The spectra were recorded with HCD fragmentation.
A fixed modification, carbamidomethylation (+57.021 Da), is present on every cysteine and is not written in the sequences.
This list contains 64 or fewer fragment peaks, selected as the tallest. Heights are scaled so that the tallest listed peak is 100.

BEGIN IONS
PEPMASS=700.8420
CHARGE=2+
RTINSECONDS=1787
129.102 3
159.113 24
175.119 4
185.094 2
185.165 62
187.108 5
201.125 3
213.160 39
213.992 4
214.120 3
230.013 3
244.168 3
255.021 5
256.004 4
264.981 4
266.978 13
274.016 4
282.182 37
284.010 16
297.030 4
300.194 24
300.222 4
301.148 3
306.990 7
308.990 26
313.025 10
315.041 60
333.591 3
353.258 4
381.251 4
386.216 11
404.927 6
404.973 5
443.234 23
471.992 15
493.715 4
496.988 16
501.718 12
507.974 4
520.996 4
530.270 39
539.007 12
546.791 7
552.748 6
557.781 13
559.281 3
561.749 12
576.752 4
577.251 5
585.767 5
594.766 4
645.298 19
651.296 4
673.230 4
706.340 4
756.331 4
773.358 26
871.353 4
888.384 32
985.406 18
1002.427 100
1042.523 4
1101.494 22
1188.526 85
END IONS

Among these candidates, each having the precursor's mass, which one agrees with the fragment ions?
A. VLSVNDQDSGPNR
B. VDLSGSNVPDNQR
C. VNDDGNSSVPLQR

The answer is VLSVNDQDSGPNR, option A. Totals of matched b and y ions: 14 for A, 3 for B and 5 for C.

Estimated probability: 99%
Matched peaks: 175.119 is y1+, 386.216 is y3+, 443.234 is y4+, 530.270 is y5+, 645.298 is y6+, 773.358 is y7+, 888.384 is y8+, 1002.427 is y9+, 501.718 is y9++, 1101.494 is y10+, 1188.526 is y11+, 594.766 is y11++, 213.160 is b2+, 300.194 is b3+, 756.331 is y7-NH3+, 871.353 is y8-NH3+, 985.406 is y9-NH3+, 585.767 is y11-H2O++, 282.182 is b3-H2O+, 381.251 is b4-H2O+, 185.165 is a2+, 159.113 is int SV-CO, 187.108 is int SV, 201.125 is int LS, 214.120 is int VN